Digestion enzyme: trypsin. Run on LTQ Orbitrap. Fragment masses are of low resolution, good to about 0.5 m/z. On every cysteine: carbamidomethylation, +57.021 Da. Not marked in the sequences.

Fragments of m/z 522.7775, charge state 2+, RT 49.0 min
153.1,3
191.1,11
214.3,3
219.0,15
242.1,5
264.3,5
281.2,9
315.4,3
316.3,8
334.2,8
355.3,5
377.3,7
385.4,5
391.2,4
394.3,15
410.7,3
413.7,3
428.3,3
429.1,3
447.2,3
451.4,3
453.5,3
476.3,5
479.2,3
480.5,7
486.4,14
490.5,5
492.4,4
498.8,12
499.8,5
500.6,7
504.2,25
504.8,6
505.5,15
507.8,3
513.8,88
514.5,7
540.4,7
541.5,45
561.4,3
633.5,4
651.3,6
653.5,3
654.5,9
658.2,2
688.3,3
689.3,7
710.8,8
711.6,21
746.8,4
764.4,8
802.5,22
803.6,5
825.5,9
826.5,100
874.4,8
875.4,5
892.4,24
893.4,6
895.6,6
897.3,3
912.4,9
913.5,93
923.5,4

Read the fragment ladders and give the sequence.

A precursor at m/z 522.7775 with charge 2+ means a neutral mass of 1043.540 Da.

y ladder from the C-terminus, baseline water + proton = 19.018:
y 153.1: +134.1 = a gap that this step does not resolve
y 281.2: +128.1 = K/Q
y 394.3: +113.1 = L/I
y 541.5: +147.2 = F
y 654.5: +113.0 = L/I
y 711.6: +57.1 = G
y 826.5: +114.9 = D
y 913.5: +87.0 = S
Interval from the last y ion to the full peptide (MH+): 131.0 = M

We read the b series from the N-terminus, starting from a proton (1.007):
b2 219.0: +218.0 = tentatively A + F, or A + M(+15.99), or M + S, order unknown
b3 334.2: +115.2 = D
b4 391.2: +57.0 = G
b5 504.2: +113.0 = L/I
b6 651.3: +147.1 = F
b7 764.4: +113.1 = L/I
b8 892.4: +128.0 = K/Q
Delta (MH+ - H2O - last b): 134.1 = a gap that this step does not resolve

Combined: MSDGLFL(K/Q)<134.1>. These steps give only the mass of each gap. L is written for L/I.

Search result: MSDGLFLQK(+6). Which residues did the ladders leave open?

The gap of 134.1 is K(+6), calculated 134.115.
Whole peptide: calculated 1043.542 Da, measured 1043.540.

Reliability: 0.99
Peaks accounted for:
mz,ion
153.1,y1
191.1,a2
219.0,b2
264.3,y2-NH3
281.2,y2
316.3,b3-H2O
334.2,b3
377.3,y3-NH3
391.2,b4
394.3,y3
486.4,b5-H2O
504.2,b5
513.8,prec-H2O 2+
541.5,y4
651.3,b6
654.5,y5
711.6,y6
764.4,b7
826.5,y7
874.4,b8-H2O
892.4,b8
893.4,b8 isotope
895.6,y8-H2O
913.5,y8